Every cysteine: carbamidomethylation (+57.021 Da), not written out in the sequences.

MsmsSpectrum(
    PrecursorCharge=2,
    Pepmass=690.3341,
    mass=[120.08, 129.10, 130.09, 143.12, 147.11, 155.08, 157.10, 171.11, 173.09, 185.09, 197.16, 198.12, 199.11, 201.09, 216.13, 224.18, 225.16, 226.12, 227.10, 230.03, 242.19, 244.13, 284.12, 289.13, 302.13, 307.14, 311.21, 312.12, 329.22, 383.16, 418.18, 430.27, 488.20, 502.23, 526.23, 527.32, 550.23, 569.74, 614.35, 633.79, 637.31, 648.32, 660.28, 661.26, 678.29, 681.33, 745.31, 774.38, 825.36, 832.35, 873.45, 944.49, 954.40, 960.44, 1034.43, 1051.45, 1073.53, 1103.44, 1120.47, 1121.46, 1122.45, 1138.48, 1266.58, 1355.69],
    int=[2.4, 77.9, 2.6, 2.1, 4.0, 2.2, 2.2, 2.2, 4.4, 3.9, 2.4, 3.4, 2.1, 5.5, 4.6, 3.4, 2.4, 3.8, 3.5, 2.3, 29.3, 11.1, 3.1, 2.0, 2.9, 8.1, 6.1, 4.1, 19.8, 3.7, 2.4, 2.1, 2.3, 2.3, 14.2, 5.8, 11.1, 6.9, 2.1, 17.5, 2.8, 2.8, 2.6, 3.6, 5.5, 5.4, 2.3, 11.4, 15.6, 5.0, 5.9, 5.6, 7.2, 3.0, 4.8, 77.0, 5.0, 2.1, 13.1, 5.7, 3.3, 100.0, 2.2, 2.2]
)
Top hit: IKSPEFQNECK (99%)
Modified residues: only the fixed ones | Chemical formula: C59H94N16O20S | Order not shown by the fragments: none
Assignments:
- 1138.48: y(9)
- 129.10: y(1)-H2O
- 1051.45: y(8)
- 242.19: b(2)
- 329.22: b(3)
- 633.79: y(10)^2+
- 825.36: y(6)
- 526.23: y(8)^2+
- 1120.47: y(9)-H2O
- 550.23: y(4)
- 307.14: y(2)
- 954.40: y(7)
- 569.74: y(9)^2+
- 311.21: b(3)-H2O
- 1121.46: y(9)-NH3
- 944.49: b(8)
- 678.29: y(5)
- 681.33: precursor-H2O^2+
- 1073.53: b(9)
- 1034.43: y(8)-NH3
- 216.13: int KS
- 147.11: y(1)
- 185.09: int SP
- 661.26: y(5)-NH3
- 227.10: int PE
- 224.18: b(2)-H2O
- 198.12: int KS-H2O
- 1122.45: y(9)-NH3 13C
- 660.28: y(5)-H2O
- 130.09: y(1)-NH3
- 225.16: b(2)-NH3
- 120.08: imm(F)
- 418.18: y(3)-H2O
- 745.31: int PEFQNE
- 502.23: int PEFQ
- 1266.58: y(10)
- 157.10: int SP-CO
- 199.11: int PE-CO
- 289.13: y(2)-H2O

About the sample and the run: The sample derives from Plasmodium berghei anka. Formaldehyde-fixed parasites lysed in RIPA, anti-HA magnetic bead immunoprecipitation, on-bead urea reduction/alkylation and trypsin digestion, C18 desalting; nanoLC-ESI-MS/MS DDA on Q Exactive Plus or Orbitrap Fusion Lumos, 90 min C18 gradient. Recorded for this sample: strain: ANKA; extract: anti-HA co-immunoprecipitation.